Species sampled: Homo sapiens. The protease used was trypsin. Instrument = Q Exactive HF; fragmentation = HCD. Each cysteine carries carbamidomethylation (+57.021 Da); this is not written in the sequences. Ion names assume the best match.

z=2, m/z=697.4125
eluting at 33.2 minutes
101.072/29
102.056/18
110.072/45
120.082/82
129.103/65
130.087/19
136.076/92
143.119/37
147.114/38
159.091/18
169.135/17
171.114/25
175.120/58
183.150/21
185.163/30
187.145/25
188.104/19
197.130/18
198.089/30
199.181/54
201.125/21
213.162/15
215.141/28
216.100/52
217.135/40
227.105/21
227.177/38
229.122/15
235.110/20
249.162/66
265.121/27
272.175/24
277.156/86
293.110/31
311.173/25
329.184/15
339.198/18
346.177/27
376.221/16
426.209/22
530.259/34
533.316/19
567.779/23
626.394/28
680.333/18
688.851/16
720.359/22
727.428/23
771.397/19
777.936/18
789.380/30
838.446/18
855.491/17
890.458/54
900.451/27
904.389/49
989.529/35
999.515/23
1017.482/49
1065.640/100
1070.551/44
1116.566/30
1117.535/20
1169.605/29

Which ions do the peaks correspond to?
Q immonium 101.072 | y1-18 129.103 | y1-17 130.087 | y1 147.114 | a2 188.104 | b2-18 198.089 | b2 216.100 | b3-18 311.173 | b3 329.184 | y10^2 533.316 | y6 626.394 | y7 727.428 | y8 855.491 | y10 1065.640

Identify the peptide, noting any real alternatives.
- NTLPLQTPVSPVK (near certain, 99%)

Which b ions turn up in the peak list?
b2 and b3.

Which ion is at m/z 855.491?
The peak at m/z 855.491 belongs to y8, i.e. the last 8 residues (QTPVSPVK), charge 1+.